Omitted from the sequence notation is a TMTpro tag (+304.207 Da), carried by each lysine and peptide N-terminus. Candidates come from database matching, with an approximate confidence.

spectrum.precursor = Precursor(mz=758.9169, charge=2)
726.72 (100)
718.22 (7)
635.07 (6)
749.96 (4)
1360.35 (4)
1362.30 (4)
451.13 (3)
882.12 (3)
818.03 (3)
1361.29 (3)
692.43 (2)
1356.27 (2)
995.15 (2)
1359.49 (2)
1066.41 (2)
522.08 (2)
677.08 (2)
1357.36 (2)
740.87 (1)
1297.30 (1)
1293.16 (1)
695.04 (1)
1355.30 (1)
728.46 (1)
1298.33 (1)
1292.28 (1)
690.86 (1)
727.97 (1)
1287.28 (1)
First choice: NM[Oxidation]NSDLAK (90%)
Modified residues: oxidation on M2
Molecular formula: C51[13C]14H111N13[15N]4O21S
Theoretical neutral mass: 1515.8212 Da
Mass error: -1.3 ppm
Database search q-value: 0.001
Order not shown by the fragments: N1-D5
Assignments: y1 = 451.13; y2 = 522.08; y3 = 635.07; b5 = 882.12

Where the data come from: The sample is from Bacillus phage SPO1. Recorded for this sample: material: phage-infected cell lysate; extract: soluble protein after heat treatment (PISA); multiplexed conditions: buffer control, 3′3′-cGAMP 200 µM, 3′3′-cGG 200 µM; heat gradient 48–58 °C. The sample was digested using trypsin. The measurements used Orbitrap Eclipse as the mass spectrometer and CID for fragmentation. Fragments were measured at unit resolution, so match them within 0.5 m/z.